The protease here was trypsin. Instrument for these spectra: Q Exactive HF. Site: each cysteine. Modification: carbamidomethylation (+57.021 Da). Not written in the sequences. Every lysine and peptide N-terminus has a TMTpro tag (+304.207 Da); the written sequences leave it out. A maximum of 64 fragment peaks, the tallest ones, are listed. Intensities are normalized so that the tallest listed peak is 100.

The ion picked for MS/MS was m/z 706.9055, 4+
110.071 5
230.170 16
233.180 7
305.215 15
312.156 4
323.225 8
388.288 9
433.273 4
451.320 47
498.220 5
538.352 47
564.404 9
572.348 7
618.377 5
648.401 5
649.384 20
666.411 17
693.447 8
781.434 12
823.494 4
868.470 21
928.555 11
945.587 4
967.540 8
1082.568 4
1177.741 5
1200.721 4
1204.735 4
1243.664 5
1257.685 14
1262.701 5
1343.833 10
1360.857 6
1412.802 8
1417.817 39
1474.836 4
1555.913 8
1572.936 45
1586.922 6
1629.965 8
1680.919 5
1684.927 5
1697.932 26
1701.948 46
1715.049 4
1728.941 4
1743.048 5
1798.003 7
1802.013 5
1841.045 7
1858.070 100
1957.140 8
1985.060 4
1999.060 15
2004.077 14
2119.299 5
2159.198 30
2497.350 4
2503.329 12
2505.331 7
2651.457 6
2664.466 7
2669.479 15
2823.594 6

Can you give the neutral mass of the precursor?
A neutral mass of 2823.593 Da follows from (m/z − 1.00728) × 4.

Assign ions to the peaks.
305.215 = whole tag, 433.273 = b1, 451.320 = y1, 498.220 = int. PDGLD, 538.352 = y2, 572.348 = b2-NH3, 648.401 = y3-H2O, 649.384 = y3-NH3, 666.411 = y3, 781.434 = y4, 868.470 = y5, 928.555 = b5, 967.540 = y6, 1082.568 = y7, 1343.833 = b6-NH3, 1360.857 = b6, 1412.802 = precursor^2, 1555.913 = b8-NH3, 1572.936 = b8, 1629.965 = b9, 1715.049 = a10, 1743.048 = b10, 1841.045 = b11-NH3, 1858.070 = b11, 1957.140 = b12, 2159.198 = b14

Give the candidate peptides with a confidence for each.
QRPLEKPDGLDVSDQSK
P(correct): 99%
Lower-ranked matches: nothing close

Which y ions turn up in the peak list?
y1, y2, y3, y4, y5, y6 and y7.

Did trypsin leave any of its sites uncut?
There are none.

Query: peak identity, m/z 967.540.
The peak at m/z 967.540 is assigned to y6, which represents the last 6 residues (VSDQSK), charge 1+.

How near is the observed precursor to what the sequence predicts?
+0.6 ppm, based on a calculated m/z of 706.9051.